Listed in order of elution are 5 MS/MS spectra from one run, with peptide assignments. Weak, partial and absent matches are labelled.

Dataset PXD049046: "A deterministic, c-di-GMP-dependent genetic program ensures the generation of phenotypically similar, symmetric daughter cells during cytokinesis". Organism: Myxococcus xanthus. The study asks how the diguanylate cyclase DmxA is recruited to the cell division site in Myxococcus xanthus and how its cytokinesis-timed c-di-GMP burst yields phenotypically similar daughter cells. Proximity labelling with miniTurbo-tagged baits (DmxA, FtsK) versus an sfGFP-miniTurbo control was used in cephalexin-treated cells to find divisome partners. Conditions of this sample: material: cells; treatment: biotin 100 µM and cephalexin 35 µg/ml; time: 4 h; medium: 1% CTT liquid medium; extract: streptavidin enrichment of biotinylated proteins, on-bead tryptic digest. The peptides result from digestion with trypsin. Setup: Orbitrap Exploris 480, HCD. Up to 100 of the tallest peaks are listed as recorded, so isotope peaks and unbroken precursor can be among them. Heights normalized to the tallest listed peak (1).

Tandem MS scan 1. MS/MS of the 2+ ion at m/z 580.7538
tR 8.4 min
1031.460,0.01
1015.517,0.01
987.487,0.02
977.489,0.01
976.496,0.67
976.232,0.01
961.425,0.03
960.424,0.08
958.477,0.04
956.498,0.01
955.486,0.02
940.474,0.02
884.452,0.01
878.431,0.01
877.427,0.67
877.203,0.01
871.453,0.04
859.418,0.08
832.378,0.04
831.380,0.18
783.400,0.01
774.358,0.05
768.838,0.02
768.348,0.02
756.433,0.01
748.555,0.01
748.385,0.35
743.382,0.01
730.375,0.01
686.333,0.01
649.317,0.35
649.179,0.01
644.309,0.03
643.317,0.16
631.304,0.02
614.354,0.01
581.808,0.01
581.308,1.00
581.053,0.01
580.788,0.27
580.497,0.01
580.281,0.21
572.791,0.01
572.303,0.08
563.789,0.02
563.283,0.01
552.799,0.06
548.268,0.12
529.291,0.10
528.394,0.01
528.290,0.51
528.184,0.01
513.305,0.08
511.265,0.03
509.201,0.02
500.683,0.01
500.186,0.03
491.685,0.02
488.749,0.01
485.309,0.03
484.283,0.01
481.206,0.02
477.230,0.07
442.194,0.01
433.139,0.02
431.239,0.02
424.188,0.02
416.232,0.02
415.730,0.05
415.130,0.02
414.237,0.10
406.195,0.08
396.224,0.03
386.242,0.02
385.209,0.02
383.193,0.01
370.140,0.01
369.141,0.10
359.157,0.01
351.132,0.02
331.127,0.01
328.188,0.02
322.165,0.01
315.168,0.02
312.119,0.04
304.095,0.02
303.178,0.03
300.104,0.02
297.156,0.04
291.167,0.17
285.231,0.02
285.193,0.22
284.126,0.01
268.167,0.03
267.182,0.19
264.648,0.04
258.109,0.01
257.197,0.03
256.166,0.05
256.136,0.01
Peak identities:
y2 +QR	303.178
y3 +Q	431.239
y4 +P	528.290
y5 +D	643.317
y5(2+)	322.165
y6 +M	774.358
y7 +G	831.380
y8 +E	960.424
y9 +A	1031.460
y4-17	511.265
b3-18	312.119
b4-18	369.141
b5-18	500.186
AEG internal	258.109
GMD internal	304.095
EGMD internal	433.139
y4 iso1	529.291
y7 iso1	832.378
y8 iso1	961.425
First choice: EAEGMDPQQR 0.99
Intensity explained: 20%
Looks chimeric with: GKVEVTAADGSK [z=2] - b3 285.193, y3 291.167, y4 406.195, b4 414.237, y5 477.230, b5 513.305, y6 548.268, b6 614.354, y7 649.317, y8 748.385, b9 871.453, y9 877.427, y10 976.496

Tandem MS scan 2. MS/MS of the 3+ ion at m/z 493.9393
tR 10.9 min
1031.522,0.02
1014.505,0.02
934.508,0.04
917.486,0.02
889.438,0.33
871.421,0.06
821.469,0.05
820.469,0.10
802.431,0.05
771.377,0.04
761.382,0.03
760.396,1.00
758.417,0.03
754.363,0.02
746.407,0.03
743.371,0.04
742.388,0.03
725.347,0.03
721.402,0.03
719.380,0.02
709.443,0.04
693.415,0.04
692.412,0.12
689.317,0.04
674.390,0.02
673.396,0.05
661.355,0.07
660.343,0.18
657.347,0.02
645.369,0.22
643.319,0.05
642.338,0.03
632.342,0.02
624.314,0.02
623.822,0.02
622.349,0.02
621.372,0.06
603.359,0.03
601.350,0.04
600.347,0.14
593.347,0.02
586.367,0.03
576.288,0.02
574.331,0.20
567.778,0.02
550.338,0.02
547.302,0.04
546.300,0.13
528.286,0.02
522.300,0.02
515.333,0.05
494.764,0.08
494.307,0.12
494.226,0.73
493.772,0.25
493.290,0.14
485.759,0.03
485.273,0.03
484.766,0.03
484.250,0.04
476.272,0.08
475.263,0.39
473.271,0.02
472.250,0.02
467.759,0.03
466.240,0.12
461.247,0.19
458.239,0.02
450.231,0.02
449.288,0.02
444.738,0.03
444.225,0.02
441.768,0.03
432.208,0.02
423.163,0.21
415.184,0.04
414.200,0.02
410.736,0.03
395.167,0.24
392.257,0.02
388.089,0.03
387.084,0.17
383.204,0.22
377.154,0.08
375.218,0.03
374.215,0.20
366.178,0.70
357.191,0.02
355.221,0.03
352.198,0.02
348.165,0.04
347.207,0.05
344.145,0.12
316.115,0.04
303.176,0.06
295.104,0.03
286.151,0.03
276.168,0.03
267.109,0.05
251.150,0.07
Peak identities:
y2 +QR	303.176
y3 +A	374.215
y4 +T	475.263
y5 +A	546.300
y6 +N	660.343
y10	1031.522
b4	449.288
b5 +T	550.338
b6 +A	621.372
b7 +A	692.412
b8 +Q	820.469
b8(2+)	410.736
b9 +N	934.508
b9(2+)	467.759
y2-17	286.151
y3-17	357.191
y4-17	458.239
y5-18	528.286
y6-18	642.338
y6-17	643.319
y7-17	771.377
y10-17	1014.505
b6-18	603.359
b9-17	917.486
LHT internal	352.198
y3 iso1	375.218
y5 iso1	547.302
b7 iso1	693.415
b8 iso1	821.469
First choice: VVLHTAAQNATAQR 0.99
Intensity explained: 21%
Looks chimeric with: VEDALNATR [z=2] - y2 276.168, b3 344.145, y3 347.207, b4 415.184, y4 461.247, y5 574.331, y6 645.369, y7 760.396, y8 889.438

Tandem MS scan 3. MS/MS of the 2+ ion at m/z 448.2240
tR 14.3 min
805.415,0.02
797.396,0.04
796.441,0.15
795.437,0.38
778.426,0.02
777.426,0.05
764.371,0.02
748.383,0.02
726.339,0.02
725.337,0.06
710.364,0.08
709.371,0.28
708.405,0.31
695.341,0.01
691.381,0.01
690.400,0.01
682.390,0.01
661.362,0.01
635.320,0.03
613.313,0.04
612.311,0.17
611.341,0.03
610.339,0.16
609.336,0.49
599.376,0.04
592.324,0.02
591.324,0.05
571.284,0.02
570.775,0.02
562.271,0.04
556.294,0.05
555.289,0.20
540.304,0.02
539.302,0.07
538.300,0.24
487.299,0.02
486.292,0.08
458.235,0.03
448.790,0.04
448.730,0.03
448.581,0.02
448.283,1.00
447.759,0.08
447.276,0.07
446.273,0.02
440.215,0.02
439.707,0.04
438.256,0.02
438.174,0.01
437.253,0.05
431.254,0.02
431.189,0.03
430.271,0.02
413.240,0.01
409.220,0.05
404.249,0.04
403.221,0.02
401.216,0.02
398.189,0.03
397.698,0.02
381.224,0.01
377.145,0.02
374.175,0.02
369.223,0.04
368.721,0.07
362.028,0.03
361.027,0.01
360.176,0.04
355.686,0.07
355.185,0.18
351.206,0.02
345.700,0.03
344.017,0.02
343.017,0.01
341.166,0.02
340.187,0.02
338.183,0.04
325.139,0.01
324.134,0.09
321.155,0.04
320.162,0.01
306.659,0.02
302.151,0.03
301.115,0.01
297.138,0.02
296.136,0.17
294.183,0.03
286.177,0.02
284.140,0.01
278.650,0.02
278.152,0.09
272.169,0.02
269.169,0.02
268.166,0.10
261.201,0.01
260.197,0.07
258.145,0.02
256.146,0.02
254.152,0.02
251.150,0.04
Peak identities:
y3 +PER	401.216
y4 +G	458.235
y5 +P	555.289
y5(2+)	278.152
y6 +G	612.311
y6(2+)	306.659
y7 +P	709.371
y7(2+)	355.185
b2 +WP	284.140
b3 +G	341.166
a2	256.146
parent-17(2+)	439.707
y7(2+) iso1	355.686
y5 iso1	556.294
y6 iso1	613.313
First choice: WPGPGPER 0.99
Intensity explained: 19%
Looks chimeric with: VSVATVYR [z=2] - b3 286.177, y2 338.183, y3 437.253, y4 538.300, y5 609.336, y6 708.405, y7 795.437

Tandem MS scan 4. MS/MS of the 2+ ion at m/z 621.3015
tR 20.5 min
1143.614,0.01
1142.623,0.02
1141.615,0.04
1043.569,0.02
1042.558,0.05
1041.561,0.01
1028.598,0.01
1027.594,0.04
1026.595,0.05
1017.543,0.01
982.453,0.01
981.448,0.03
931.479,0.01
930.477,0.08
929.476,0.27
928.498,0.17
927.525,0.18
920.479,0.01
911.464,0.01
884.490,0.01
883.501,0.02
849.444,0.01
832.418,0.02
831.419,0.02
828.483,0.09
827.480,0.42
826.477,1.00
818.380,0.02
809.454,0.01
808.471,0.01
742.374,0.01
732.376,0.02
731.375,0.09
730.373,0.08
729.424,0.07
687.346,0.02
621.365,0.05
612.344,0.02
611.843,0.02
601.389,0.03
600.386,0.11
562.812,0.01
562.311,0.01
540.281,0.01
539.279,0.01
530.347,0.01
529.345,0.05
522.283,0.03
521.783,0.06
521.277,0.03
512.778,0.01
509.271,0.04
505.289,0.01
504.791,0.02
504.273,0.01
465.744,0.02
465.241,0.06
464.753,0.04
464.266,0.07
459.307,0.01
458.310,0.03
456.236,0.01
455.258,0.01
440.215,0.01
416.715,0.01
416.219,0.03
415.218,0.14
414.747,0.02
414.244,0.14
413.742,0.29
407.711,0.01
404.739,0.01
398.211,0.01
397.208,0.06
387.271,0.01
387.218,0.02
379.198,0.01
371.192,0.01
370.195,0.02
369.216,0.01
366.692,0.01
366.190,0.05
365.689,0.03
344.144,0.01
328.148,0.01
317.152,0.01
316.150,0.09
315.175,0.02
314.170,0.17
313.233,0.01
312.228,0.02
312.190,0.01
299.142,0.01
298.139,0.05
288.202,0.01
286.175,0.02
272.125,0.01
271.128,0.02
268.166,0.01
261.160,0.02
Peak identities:
y6	687.346
y7 +M	818.380
y8 +Y	981.448
b2 +FL	261.160
y8 iso1	982.453
First choice: FLYMSPEQAR 0.90
Intensity explained: 2%
Looks chimeric with: VDVTPEAAAVIR [z=2] - y2 288.202, b3 314.170, y3 387.271, b4 415.218, y4 458.310, y5 529.345, y6 600.386, y7 729.424, y8 826.477, y9 927.525, y10 1026.595, y11 1141.615

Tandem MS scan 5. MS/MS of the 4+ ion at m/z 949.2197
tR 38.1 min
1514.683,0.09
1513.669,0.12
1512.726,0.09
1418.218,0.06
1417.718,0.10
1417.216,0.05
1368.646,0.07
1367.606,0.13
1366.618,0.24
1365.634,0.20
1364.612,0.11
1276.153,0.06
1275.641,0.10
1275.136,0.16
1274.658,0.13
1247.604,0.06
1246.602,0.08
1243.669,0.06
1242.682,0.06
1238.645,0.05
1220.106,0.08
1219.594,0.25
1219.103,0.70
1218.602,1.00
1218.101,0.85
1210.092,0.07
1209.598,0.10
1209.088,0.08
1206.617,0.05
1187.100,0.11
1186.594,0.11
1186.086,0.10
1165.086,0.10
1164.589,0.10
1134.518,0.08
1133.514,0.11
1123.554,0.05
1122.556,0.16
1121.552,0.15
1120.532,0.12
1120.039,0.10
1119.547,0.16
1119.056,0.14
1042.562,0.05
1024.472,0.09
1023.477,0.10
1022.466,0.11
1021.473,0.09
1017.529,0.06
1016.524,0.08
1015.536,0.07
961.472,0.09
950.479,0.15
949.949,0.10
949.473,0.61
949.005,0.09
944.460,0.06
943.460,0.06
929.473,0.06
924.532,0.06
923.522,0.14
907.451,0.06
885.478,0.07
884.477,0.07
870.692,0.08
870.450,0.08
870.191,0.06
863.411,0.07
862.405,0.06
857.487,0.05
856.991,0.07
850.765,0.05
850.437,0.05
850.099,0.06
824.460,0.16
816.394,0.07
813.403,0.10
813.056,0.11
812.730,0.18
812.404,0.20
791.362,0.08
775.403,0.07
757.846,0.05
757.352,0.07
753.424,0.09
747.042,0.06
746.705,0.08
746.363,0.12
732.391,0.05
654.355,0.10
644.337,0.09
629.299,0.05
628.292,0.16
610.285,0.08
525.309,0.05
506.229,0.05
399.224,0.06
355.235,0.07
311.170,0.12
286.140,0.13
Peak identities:
y5	525.309
y6 +E	654.355
y7 +V	753.424
y8 +A	824.460
y9 +V	923.522
y21(2+)	1119.056
y21(3+)	746.363
y23(2+) +PT	1218.101
y23(3+)	812.404
y24(2+) +I	1274.658
y24(3+)	850.099
y27(2+) +GDI	1417.216
b6	628.292
b7 +Y	791.362
b8 +A	862.405
b9 +V	961.472
b11 +GD	1133.514
b12 +I	1246.602
y23-18(2+)	1209.088
b6-18	610.285
b9-18	943.460
b29-17(2+)	1512.726
a12	1218.602
GDI internal	286.140
PNV internal	311.170
GDII internal	399.224
b6 iso1	629.299
y24(3+) iso1	850.437
y24(3+) iso2	850.765
b8 iso1	863.411
y9 iso1	924.532
b9-18 iso1	944.460
b11 iso1	1134.518
y23-18(2+) iso1	1209.598
y23-18(2+) iso2	1210.092
b12 iso1	1247.604
y27(2+) iso1	1417.718
y27(2+) iso2	1418.218
First choice: TSEPNVYAVGDIIPTPM[Oxidation]LAHMASAEC[Carbamidomethyl]VVAVEHIAGK 0.50; alternatively TSEPNVYAVGDIIPTPMLAHM[Oxidation]ASAEC[Carbamidomethyl]VVAVEHIAGK 0.40